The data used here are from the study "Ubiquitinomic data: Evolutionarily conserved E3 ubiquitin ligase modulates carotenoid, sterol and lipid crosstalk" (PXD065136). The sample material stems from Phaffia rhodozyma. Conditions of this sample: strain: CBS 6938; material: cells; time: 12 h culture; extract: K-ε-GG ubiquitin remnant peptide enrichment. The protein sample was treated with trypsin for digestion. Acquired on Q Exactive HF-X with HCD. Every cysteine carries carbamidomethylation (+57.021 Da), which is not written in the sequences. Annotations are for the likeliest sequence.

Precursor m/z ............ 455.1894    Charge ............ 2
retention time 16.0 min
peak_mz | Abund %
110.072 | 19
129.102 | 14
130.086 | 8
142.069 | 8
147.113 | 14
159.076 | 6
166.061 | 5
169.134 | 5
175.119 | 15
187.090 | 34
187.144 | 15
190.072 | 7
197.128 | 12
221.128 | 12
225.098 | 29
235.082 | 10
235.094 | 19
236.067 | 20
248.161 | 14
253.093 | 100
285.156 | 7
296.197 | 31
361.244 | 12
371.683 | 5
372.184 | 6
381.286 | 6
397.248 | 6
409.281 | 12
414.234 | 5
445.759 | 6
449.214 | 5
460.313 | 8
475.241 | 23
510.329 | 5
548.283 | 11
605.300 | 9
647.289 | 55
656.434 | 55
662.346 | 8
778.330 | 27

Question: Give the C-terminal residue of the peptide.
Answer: It is arginine (R).

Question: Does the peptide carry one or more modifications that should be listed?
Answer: No modifications to list.

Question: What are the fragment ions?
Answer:
m/z 175.119: y1+ +R
m/z 475.241: y3+ +YH
m/z 647.289: y5+ +GD
m/z 778.330: y6+ +M
m/z 235.094: a2+
m/z 110.072: imm H

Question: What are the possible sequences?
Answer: MMGDYHR
Confidence: confident
Probably co-isolated: DHPVVITK (2+), giving y1+ 147.113, y2+ 248.161, b2+ 253.093, y3+ 361.244, b4+ 449.214, y4+ 460.313, b5+ 548.283, y6+ 656.434